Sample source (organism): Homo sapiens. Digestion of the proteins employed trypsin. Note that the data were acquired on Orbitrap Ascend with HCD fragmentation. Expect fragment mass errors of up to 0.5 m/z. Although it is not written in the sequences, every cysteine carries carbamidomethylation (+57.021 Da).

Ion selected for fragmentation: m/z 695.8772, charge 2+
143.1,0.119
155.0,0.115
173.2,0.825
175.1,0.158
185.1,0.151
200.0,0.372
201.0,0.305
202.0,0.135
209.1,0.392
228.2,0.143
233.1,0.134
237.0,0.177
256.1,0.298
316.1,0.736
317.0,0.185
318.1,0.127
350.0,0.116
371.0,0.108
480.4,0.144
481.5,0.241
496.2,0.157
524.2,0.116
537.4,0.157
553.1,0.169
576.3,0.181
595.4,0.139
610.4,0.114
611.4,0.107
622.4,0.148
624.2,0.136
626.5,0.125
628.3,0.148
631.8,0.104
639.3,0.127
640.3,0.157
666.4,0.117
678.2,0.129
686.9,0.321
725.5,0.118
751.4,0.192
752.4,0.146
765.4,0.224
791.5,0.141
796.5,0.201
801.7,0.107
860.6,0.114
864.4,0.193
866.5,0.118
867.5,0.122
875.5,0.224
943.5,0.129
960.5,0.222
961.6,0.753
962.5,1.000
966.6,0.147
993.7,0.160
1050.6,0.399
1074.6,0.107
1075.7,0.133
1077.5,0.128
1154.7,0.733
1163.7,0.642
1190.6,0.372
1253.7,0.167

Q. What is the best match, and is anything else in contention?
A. HVGMAVAGLLADAR[Label:13C(6)15N(4)] (0.99)

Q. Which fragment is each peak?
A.
* 185.1 = y1
* 209.1 = a2
* 237.0 = b2
* 256.1 = y2
* 371.0 = y3
* 496.2 = b5
* 595.4 = b6
* 666.4 = b7
* 686.9 = precursor-H2O++
* 725.5 = y7
* 796.5 = y8
* 966.6 = y10
* 1154.7 = y12
* 1253.7 = y13

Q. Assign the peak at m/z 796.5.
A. m/z 796.5 is assigned as y8, that is, the last 8 residues (AGLLADAR), charge 1+.